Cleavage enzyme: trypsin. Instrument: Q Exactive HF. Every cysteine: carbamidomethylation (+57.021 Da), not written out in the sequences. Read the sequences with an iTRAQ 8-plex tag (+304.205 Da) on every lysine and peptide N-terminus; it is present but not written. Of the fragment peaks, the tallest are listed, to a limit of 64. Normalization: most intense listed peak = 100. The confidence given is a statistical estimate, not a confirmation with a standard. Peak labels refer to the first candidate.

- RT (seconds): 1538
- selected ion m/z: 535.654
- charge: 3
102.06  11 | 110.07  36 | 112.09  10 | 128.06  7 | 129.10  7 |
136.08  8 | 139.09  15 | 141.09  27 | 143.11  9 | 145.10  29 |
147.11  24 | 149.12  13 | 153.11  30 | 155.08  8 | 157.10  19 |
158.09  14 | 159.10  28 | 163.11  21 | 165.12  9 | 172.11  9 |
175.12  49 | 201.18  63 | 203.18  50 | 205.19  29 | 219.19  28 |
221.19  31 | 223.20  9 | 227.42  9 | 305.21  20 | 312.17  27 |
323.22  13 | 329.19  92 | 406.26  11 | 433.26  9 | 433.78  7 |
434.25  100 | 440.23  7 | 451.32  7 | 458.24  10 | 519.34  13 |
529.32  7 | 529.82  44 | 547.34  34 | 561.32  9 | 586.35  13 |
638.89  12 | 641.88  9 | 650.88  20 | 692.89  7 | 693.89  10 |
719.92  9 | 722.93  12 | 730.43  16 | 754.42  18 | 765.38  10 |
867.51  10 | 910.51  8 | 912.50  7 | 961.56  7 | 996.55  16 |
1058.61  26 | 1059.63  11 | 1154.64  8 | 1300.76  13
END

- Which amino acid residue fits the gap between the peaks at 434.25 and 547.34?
  Gap of 113.09 observed, consistent with residue mass 113.08 for leucine or isoleucine (L/I).

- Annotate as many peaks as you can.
  102.06 imm(E) | 112.09 imm(R-NH3) | 158.09 y1-NH3+ | 175.12 y1+ | 312.17 y3-NH3+ | 329.19 y3+ | 406.26 a1+ | 434.25 b1+ | 440.23 y4-H2O+ | 458.24 y4+ | 519.34 a2+ | 529.82 y7++ | 547.34 b2+ | 586.35 y8++ | 638.89 b6++ | 961.56 y6+ | 1058.61 y7+

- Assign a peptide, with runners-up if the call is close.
  ELPAKEPGR
Match confidence: very strong, 99%

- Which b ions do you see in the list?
  b1, b2 and b6.